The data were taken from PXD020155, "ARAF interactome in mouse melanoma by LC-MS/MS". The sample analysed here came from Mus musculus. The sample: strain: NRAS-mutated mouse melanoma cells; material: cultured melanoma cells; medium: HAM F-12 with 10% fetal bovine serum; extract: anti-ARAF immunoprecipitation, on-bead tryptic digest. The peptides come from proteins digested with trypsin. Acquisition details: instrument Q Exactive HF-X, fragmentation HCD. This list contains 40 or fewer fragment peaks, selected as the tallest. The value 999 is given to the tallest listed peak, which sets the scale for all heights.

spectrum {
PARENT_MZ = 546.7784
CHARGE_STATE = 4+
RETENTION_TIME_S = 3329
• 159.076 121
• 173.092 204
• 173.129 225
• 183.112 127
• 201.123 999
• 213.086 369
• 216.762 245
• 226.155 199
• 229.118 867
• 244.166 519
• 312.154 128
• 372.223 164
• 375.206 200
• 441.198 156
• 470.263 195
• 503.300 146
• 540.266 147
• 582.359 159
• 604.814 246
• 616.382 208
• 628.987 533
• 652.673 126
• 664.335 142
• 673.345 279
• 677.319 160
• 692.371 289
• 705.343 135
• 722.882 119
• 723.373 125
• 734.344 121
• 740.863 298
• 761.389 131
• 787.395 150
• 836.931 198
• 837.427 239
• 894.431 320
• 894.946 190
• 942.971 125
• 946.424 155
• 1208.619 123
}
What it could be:
  VEAPDVEVHGPDWHLKMPK, 0.99
Modifications: none; Molecular formula: C99H150N26O28S; Calculated mass: 2183.0834 Da; Mass error: +0.5 ppm; Matched intensity: 70%; Backbone bonds with an ion: 13 of 18; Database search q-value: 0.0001; Taxon: Mus musculus; Neutral mass: 2183.084 Da; Stretches of unproven order: V1-E2, G10-D12, W13-H14, P18-K19
Assigned peaks:
mz,ion
244.166,y2
375.206,y3
503.300,y4
616.382,y5
470.263,y7^2
1208.619,y10
604.814,y10^2
673.345,y11^2
722.882,y12^2
787.395,y13^2
836.931,y14^2
894.431,y15^2
942.971,y16^2
628.987,y16^3
652.673,y17^3
229.118,b2
226.155,y2-H2O
664.335,y11-H2O^2
201.123,a2
213.086,internal-PD
312.154,internal-PDV
441.198,internal-PDVE
540.266,internal-PDVEV
837.427,y14^2+i